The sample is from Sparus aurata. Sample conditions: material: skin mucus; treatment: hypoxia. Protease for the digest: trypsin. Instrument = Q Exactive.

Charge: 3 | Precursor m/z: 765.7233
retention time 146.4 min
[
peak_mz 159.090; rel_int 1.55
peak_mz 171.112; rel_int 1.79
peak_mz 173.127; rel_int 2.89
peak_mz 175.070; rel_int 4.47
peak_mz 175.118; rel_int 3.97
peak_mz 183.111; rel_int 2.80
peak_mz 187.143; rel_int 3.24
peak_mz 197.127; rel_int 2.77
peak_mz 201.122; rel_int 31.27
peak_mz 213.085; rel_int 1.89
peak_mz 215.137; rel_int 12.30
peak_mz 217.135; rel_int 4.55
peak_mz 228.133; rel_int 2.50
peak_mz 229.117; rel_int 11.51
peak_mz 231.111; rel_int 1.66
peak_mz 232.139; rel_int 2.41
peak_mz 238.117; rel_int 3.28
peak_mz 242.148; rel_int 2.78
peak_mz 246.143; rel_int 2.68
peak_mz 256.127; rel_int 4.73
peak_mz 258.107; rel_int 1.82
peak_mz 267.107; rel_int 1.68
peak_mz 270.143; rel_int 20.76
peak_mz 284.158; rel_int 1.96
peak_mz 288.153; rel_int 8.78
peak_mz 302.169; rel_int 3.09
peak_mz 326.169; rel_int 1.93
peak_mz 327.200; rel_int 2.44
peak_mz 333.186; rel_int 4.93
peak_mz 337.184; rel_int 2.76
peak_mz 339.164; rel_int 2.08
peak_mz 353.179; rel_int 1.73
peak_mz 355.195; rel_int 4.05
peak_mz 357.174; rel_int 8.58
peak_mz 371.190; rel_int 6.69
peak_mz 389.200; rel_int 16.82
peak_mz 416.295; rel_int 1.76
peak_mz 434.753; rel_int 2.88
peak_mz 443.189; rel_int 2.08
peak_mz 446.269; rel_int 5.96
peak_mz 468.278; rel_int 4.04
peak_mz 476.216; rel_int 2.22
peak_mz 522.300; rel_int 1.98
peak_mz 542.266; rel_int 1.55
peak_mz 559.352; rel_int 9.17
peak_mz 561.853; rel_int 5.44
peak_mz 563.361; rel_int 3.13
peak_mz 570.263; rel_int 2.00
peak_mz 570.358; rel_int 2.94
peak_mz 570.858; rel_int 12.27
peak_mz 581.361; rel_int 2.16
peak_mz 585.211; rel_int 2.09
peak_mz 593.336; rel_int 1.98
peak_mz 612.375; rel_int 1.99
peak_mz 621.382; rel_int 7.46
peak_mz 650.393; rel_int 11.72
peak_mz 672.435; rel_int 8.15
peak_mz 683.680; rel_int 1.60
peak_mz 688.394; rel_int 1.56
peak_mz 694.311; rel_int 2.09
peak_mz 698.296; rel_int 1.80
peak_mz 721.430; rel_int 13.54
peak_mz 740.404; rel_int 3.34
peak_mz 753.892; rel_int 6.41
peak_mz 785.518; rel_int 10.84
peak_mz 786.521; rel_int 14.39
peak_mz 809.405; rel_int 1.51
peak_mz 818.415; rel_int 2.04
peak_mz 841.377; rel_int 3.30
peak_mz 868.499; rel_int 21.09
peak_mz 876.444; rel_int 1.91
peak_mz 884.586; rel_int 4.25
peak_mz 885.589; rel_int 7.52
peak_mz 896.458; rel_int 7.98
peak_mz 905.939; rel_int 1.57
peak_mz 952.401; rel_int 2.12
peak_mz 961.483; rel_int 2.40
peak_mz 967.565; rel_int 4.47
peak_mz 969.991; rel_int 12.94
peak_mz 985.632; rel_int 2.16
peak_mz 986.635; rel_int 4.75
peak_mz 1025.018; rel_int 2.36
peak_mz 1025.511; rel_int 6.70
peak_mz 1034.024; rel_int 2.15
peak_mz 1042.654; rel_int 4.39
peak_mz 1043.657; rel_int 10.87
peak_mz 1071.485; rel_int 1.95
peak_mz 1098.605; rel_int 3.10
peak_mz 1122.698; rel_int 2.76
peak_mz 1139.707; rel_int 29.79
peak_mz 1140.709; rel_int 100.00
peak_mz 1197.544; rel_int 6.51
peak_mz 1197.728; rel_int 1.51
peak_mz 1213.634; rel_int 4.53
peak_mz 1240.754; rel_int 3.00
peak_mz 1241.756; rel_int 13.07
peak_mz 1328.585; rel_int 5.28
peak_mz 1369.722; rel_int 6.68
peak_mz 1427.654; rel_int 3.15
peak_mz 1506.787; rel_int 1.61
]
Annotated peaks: 416.295 y3; 563.361 y4; 650.393 y5; 721.430 y6; 868.499 y7; 434.753 y7 2+; 967.565 y8; 1098.605 y9; 1213.634 y10; 1369.722 y12; 1506.787 y13; 753.892 y13 2+; 818.415 y14 2+; 896.458 y16 2+; 969.991 y17 2+; 1034.024 y18 2+; 229.117 b2; 357.174 b3; 1197.544 b11; 1328.585 b12; 1427.654 b13; 809.405 y14-H2O 2+; 961.483 y17-NH3 2+; 1025.018 y18-H2O 2+; 1025.511 y18-NH3 2+; 339.164 b3-H2O; 201.122 a2
Leading candidate: DLQFGVEHGVDMVFASFIRK
Match probability: 99%
Could also be: none found
Mods: none
Chemical formula: C105H159N27O29S
Calculated mass: 2294.1518 Da
Error: -1.6 ppm
Matched intensity: 30%
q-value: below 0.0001
Stretches of unproven order: D1-L2, G5-V6, G9-V10, I18-K20